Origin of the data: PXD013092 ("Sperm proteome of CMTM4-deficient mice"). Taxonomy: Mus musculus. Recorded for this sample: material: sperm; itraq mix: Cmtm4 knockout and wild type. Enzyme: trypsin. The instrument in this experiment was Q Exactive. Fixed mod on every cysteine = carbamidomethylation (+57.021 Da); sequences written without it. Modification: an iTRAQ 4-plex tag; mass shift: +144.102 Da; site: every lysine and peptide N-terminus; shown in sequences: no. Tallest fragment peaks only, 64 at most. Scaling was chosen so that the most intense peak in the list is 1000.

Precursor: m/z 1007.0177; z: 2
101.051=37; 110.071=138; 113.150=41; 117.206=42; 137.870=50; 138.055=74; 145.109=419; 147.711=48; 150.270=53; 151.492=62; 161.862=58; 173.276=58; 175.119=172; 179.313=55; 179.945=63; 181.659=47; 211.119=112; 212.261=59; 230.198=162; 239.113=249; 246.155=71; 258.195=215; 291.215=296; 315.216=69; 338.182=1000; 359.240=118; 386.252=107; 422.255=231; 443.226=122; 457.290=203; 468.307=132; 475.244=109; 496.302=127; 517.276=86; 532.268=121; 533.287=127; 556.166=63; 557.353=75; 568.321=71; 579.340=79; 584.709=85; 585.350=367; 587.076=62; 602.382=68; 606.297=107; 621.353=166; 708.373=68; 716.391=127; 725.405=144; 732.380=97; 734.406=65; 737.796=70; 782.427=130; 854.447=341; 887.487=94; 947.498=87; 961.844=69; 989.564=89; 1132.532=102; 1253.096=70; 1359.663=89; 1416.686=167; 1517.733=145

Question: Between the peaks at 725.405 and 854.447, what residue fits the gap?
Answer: Gap of 129.042 observed, consistent with residue mass 129.043 for glutamate (E).

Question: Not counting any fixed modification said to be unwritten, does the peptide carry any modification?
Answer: Negative.

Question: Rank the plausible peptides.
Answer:
  ITHTGQVYDEKDYR [0.99]

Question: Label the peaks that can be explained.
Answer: y(2)+ at 338.18, intact tag at 145.11, y(5)+ at 854.45, TH internal at 239.11, b(1)+ at 258.20, y(1)+ at 175.12, y(10)+ at 1416.69, a(1)+ at 230.20, y(11)+ at 1517.73, y(4)+ at 725.41, H immonium at 110.07, a(3)+ at 468.31, b(6)+ at 782.43, b(3)+ at 496.30, b(2)+ at 359.24, TH-CO internal at 211.12, y(7)+ at 1132.53, y(9)+ at 1359.66, DEK internal at 517.28, b(4)-H2O+ at 579.34, y(4)-NH3+ at 708.37

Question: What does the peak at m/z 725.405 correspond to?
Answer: The peak at m/z 725.405 is assigned to y(4)+, which represents the last 4 residues (KDYR), charge 1+.

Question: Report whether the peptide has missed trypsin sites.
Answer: The enzyme failed to cut after K11, giving a count of 1.

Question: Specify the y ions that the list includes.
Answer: y1, y2, y4, y5, y7, y9, y10 and y11.

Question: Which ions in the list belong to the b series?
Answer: b1, b2, b3 and b6.